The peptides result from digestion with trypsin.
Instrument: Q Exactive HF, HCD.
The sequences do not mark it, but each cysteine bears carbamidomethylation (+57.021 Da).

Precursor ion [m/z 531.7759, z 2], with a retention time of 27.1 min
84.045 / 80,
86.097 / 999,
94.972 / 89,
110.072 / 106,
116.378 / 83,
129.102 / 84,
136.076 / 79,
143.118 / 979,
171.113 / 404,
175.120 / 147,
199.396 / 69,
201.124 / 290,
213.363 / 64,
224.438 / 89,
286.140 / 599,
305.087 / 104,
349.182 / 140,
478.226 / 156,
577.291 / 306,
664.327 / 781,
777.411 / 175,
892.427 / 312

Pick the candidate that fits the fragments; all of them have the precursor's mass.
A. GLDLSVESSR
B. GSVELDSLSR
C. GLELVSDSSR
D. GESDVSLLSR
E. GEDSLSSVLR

GLDLSVESSR, option A.

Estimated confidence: 99%
Fragment matches: 86.097 = imm. L/I, 143.118 = a2, 664.327 = y6, 286.140 = b3, 171.113 = b2, 577.291 = y5, 201.124 = internal-LS, 777.411 = y7, 478.226 = y4, 175.120 = y1, 349.182 = y3, 84.045 = imm. E-18